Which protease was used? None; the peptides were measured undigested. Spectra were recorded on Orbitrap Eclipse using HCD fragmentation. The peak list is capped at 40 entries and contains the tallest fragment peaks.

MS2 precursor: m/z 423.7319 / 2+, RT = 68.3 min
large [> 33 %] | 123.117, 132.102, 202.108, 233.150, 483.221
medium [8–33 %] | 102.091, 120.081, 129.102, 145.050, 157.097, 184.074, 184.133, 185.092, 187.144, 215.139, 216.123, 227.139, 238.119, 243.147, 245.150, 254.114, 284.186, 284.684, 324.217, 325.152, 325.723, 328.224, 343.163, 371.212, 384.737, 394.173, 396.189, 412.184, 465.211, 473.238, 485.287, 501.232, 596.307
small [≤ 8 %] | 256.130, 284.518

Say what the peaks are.
132.102  y1+ +L
233.150  y2+ +T
185.092  b2+ +SP
343.163  b4+ +SA
501.232  b6+ +SA
215.139  y2-H2O+
328.224  y3-H2O+
254.114  b3-H2O+
325.152  b4-H2O+
412.184  b5-H2O+
483.221  b6-H2O+
596.307  b7-H2O+
157.097  a2+
473.238  a6+
238.119  internal-PSA-H2O
256.130  internal-PSA

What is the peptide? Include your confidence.
1. SPSASALTL (prob. 99%)

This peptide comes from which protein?
Helicase SRCAP (SRCAP, Q6ZRS2), residues 1499 to 1507.

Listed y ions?
y1 and y2.

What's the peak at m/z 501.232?
The identity of the m/z 501.232 peak is b6+: the first 6 residues (SPSASA), charge 1+.